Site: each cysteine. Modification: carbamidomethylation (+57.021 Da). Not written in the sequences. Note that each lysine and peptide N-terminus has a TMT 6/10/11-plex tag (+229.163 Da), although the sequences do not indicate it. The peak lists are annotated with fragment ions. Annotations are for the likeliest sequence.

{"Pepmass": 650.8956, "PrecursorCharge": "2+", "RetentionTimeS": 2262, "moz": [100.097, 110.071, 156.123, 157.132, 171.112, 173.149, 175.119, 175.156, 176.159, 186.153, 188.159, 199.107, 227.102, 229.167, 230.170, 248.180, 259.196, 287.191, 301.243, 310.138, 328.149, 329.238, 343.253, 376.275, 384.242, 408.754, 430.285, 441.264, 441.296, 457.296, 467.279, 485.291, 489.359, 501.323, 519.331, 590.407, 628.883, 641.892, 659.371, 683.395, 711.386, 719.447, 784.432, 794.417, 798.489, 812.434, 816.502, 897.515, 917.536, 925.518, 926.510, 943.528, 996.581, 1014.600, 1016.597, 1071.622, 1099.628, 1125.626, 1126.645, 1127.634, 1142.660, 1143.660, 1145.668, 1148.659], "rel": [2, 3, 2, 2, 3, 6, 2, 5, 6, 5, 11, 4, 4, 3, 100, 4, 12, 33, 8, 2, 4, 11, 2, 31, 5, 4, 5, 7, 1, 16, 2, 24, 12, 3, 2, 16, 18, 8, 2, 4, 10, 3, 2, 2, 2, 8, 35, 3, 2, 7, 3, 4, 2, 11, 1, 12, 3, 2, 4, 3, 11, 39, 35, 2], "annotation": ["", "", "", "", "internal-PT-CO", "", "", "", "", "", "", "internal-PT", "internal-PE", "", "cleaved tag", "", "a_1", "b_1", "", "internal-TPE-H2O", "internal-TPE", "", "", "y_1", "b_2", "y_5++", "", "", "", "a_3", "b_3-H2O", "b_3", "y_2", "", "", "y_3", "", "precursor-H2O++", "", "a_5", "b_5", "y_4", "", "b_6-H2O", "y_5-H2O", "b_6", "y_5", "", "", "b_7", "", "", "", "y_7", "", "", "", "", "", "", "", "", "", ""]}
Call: GPTPETLK
Match confidence: 99%
Modifications: only the fixed ones
Calculated mass: 1299.7804 Da
Intensity explained: 60%
Backbone bonds with an ion: 7 of 7
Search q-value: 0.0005
Protein match: Cathepsin D (CTSD, A0A669DGX3)
Taxon: Oreochromis niloticus
Specificity: one end was not made by the enzyme

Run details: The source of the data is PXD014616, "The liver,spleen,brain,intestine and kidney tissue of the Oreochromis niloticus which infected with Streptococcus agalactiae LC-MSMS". Sample organism: Oreochromis niloticus niloticus. Sample details: fraction: 10. Protease for the digest: trypsin. Tandem mass spectra were obtained on Q Exactive by means of HCD fragmentation.